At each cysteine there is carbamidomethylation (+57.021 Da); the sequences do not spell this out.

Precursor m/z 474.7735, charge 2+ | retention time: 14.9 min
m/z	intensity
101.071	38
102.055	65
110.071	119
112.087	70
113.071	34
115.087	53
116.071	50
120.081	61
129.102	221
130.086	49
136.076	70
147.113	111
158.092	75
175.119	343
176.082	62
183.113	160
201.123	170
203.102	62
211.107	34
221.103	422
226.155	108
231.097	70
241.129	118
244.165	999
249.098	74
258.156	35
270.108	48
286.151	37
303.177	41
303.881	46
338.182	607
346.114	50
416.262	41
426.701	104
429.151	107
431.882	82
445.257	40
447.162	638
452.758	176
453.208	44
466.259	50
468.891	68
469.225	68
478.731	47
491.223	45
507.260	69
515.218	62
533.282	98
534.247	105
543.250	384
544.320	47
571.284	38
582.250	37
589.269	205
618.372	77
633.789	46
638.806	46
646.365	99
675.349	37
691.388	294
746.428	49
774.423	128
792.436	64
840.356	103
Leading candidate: TRFQIQR, confident, 99%
Mods: none; Formula: C41H69N15O11; Mass error: +2.5 ppm; Cleavages seen: 5 of 6; Observed mass: 947.532 Da
Fragment annotation:
  175.119 y1+
  691.388 y5+
  774.423 b6+
  241.129 b2-NH3+
  646.365 b5+
  533.282 b4+
  618.372 a5+
  158.092 y1-NH3+
  112.087 immonium R-NH3
  120.081 immonium F
  466.259 precursor-NH3++
  746.428 a6+
  544.320 y4+
  416.262 y3+
  303.177 y2+
  101.071 immonium Q
  286.151 y2-NH3+
  258.156 b2+

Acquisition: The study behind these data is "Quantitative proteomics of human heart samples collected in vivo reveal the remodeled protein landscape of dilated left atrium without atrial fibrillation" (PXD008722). Biological source: Homo sapiens. Sample conditions: material: right atrium biopsy; clinical group: mitral valve regurgitation; fraction: 1. Proteolytic enzyme: trypsin. Instrument: Q Exactive, HCD.